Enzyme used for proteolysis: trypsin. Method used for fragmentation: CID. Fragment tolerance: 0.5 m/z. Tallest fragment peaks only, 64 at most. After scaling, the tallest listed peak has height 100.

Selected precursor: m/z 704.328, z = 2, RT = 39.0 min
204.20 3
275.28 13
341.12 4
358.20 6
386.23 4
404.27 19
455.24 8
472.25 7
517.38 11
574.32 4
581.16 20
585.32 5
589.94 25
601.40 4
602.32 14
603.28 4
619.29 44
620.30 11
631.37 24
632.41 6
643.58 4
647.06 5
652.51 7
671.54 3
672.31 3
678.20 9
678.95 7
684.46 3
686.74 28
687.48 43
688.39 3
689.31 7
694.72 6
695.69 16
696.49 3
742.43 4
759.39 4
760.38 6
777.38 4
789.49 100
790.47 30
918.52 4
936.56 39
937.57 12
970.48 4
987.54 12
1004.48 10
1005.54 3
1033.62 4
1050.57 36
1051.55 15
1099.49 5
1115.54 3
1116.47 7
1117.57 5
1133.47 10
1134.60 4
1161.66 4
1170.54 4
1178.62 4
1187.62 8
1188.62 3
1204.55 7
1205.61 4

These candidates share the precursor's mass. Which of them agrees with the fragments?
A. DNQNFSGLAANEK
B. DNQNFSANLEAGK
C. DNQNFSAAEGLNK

DNQNFSANLEAGK, choice B.

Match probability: 99%
Ions assigned: 204.20 = y2, 275.28 = y3, 404.27 = y4, 517.38 = y5, 631.37 = y6, 789.49 = y8, 936.56 = y9, 1050.57 = y10, 1178.62 = y11, 589.94 = y11 2+, 647.06 = y12 2+, 358.20 = b3, 472.25 = b4, 619.29 = b5, 777.38 = b7, 1004.48 = b9, 1133.47 = b10, 1204.55 = b11, 684.46 = y7-H2O, 918.52 = y9-H2O, 1033.62 = y10-NH3, 1161.66 = y11-NH3, 341.12 = b3-NH3, 455.24 = b4-NH3, 601.40 = b5-H2O, 602.32 = b5-NH3, 689.31 = b6-NH3, 759.39 = b7-H2O, 760.38 = b7-NH3, 987.54 = b9-NH3, 1115.54 = b10-H2O, 1116.47 = b10-NH3, 1187.62 = b11-NH3, 695.69 = p-H2O 2+, 603.28 = b5-NH3 13C, 620.30 = b5 13C, 632.41 = y6 13C, 790.47 = y8 13C, 937.57 = y9 13C, 1005.54 = b9 13C, 1051.55 = y10 13C, 1117.57 = b10-NH3 13C, 1134.60 = b10 13C, 1188.62 = b11-NH3 13C, 1205.61 = b11 13C